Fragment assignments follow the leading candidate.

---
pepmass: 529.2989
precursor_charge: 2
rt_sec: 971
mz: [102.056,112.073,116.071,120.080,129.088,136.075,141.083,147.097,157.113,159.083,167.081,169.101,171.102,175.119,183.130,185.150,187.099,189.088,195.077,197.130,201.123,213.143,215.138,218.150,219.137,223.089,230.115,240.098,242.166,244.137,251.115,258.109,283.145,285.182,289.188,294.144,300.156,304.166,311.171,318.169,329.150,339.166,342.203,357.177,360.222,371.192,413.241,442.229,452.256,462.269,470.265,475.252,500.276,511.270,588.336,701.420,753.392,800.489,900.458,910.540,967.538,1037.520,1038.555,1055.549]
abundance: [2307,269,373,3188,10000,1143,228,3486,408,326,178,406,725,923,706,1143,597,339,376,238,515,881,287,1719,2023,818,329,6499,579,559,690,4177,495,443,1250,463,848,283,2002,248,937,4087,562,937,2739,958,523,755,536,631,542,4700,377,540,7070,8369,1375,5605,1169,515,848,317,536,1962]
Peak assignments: 218.150 y(2) +AK, 289.188 y(3) +A, 360.222 y(4) +A, 475.252 y(5) +D, 588.336 y(6) +I, 701.420 y(7) +L, 800.489 y(8) +V, 258.109 b(2) +EQ, 357.177 b(3) +V, 470.265 b(4) +L, 201.123 y(2)-17, 910.540 y(9)-18, 240.098 b(2)-18, 339.166 b(3)-18, 102.056 a(1), 230.115 a(2), 300.156 internal IDA, 342.203 internal LID, 371.192 internal IDAA, 413.241 internal LIDA
Best candidate: EQVLIDAAAK
Chance of being right: 99%
Could also be: none in contention
Modified residues: none
Molecular formula: C46H80N12O16
Monoisotopic mass: 1056.5815 Da
Explained intensity: 55%
Measured neutral mass: 1056.583 Da

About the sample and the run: Digestion protease: trypsin.